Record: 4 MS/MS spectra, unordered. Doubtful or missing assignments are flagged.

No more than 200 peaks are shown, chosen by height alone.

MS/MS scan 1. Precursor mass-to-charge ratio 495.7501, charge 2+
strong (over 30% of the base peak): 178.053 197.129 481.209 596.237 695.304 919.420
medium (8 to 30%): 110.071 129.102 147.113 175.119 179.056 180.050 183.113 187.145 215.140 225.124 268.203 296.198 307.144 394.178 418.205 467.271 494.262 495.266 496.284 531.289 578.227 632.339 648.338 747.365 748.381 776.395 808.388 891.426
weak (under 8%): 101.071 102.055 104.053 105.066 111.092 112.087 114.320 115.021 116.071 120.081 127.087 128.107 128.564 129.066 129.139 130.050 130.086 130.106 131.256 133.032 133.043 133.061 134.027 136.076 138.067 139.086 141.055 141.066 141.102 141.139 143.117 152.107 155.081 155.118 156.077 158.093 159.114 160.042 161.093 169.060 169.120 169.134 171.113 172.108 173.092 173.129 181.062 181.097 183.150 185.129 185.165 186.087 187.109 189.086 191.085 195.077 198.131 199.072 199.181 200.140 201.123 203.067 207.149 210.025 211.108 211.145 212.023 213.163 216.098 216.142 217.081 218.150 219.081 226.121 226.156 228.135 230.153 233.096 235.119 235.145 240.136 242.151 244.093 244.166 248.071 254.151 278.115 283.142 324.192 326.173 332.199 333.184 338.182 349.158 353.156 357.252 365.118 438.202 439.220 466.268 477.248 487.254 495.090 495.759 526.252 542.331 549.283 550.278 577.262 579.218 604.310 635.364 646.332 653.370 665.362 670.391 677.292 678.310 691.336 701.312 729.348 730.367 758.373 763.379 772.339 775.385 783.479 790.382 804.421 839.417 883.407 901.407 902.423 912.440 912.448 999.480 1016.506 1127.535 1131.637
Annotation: 596.237 (y5); 695.304 (y6); 481.209 (y4); 307.144 (y2); 891.426 (y8); 147.113 (y1); 129.102 (y1-H2O); 394.178 (y3); 808.388 (y7); 183.113 (b2); 296.198 (b3); 578.227 (y5-H2O); 268.203 (a3); 130.086 (y1-NH3); 790.382 (y7-H2O); 677.292 (y6-H2O); 133.043 (imm C(cam)); 155.118 (a2)
Assignment: VT(-h2o)LVDSSC(cam)K
Match confidence: 90%
Species: Mus musculus

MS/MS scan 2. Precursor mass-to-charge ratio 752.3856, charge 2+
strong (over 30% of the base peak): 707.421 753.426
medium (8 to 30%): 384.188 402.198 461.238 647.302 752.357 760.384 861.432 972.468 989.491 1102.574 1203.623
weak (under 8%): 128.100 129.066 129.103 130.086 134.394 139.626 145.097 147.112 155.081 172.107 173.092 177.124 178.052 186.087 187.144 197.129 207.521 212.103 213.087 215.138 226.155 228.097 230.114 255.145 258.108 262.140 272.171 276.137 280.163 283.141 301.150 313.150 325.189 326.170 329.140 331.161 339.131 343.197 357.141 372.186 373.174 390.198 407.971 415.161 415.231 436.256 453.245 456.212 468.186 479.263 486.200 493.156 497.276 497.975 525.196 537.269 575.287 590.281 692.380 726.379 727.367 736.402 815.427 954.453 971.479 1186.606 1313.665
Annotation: 647.302 (y6); 861.432 (y8); 972.468 (y9-NH3); 1203.623 (y11); 989.491 (y9); 1102.574 (y10); 461.238 (y4); 760.384 (y7); 384.188 (b4-H2O); 402.198 (b4); 283.141 (b3-H2O); 212.103 (internal TQ-H2O); 230.114 (internal TQ); 497.276 (b5-H2O); 971.479 (y9-H2O); 155.081 (b2-H2O); 1313.665 (y12-H2O); 262.140 (y2); 590.281 (y5); 390.198 (y3); 301.150 (b3); 187.144 (internal TL-CO); 325.189 (internal QTL-H2O); 215.138 (internal TL); 173.092 (b2); 343.197 (internal QTL); 313.150 (internal TQT-H2O); 258.108 (internal GEA); 145.097 (a2); 372.186 (y3-H2O); 373.174 (y3-NH3); 331.161 (internal TQT); 197.129 (internal TL-H2O); 1186.606 (y11-NH3); 727.367 (b7-NH3); 147.112 (y1); 726.379 (b7-H2O); 129.103 (y1-H2O); 130.086 (y1-NH3)
Assignment: ATQTLQTLGEAQS(fo)K
Match confidence: 90%
Species: Mus musculus

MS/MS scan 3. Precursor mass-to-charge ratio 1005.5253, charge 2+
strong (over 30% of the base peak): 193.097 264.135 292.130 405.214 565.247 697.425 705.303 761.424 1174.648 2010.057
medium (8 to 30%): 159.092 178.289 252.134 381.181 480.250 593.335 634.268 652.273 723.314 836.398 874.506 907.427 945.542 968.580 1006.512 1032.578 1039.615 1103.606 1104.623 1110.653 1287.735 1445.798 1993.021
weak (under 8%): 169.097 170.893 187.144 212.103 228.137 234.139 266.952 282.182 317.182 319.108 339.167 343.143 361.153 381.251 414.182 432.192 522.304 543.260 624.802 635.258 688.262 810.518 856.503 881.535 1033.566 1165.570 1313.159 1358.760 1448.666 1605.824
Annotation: 761.424 (y7); 292.130 (b2); 705.303 (b6-H2O); 697.425 (y7-CH4SO); 264.135 (a2); 405.214 (b3); 1174.648 (y12); 193.097 (a1); 565.247 (b4); 723.314 (b6); 1287.735 (y13); 836.398 (b7); 1032.578 (y10); 1103.606 (y11); 381.181 (y3); 874.506 (y8); 1110.653 (y12-CH4SO); 480.250 (y4); 593.335 (y5); 1039.615 (y11-CH4SO); 634.268 (b5-H2O); 968.580 (y10-CH4SO); 907.427 (b8); 945.542 (y9); 1445.798 (y15); 652.273 (b5); 1605.824 (y16); 282.182 (internal ALP); 319.108 (internal C(cam)SA); 432.192 (internal AIC(cam)S); 856.503 (y8-H2O); 1358.760 (y14); 343.143 (internal IC(cam)S-H2O); 361.153 (internal IC(cam)S); 317.182 (y3-CH4SO); 381.251 (internal PALV); 169.097 (internal PA)
Assignment: (cam)-YAIC(cam)SALAASALPALVM(ox)SK
Match confidence: 75%

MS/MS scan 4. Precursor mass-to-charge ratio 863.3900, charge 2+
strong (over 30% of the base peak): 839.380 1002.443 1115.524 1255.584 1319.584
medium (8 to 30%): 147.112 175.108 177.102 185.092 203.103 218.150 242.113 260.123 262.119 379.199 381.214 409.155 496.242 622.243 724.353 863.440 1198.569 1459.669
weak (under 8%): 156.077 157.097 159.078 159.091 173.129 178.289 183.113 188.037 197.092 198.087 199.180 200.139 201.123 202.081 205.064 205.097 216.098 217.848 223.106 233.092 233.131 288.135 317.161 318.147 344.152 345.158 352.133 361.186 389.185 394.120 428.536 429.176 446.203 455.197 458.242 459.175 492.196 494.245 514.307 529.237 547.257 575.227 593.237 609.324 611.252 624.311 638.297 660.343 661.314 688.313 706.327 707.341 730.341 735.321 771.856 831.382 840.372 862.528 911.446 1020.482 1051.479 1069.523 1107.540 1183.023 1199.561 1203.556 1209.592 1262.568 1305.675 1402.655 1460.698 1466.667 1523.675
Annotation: 1115.524 (y9); 1255.584 (y11-CH4SO); 1319.584 (y11); 839.380 (y7); 242.113 (b3-H2O); 381.214 (y3); 724.353 (y6); 175.108 (a2); 218.150 (y2); 203.103 (b2); 185.092 (b2-H2O); 260.123 (b3); 1459.669 (y13-CH4SO); 496.242 (y4); 147.112 (y1); 177.102 (internal GF-CO); 1198.569 (y10-CH4SO); 262.119 (internal GFG); 409.155 (internal GFGM(ox)); 205.064 (internal GM(ox)); 609.324 (y5); 1262.568 (y10); 1523.675 (y13); 459.175 (internal DS(fo)LD); 446.203 (b5-H2O); 1402.655 (y12-CH4SO); 1466.667 (y12); 205.097 (internal GF); 352.133 (internal FGM(ox)); 593.237 (b6-H2O); 611.252 (b6); 706.327 (b7-H2O); 200.139 (y2-H2O); 389.185 (b4-H2O); 159.078 (internal TG); 318.147 (internal GM(ox)I); 201.123 (y2-NH3)
Assignment: TTGFGM(ox)IYDS(fo)LDYAK
Match confidence: 90%
Species: Mus musculus

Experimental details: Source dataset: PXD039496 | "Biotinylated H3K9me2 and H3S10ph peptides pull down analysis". Sample species: Mus musculus. Mouse spermatogonial stem cells were differentiated in vitro for 48 h by co-culture with testicular somatic cells, and lysates were used for pull-down with biotinylated histone H3 peptides. Unmodified H3, H3K9me2 and H3S10ph peptide baits (three replicates each) were compared to identify modification-specific binding proteins. Proteins were cut into peptides with trypsin. Analysis was carried out on Orbitrap Fusion Lumos. These are deconvoluted peaks, so an ion of higher charge, the precursor included, can appear at its 1+ m/z.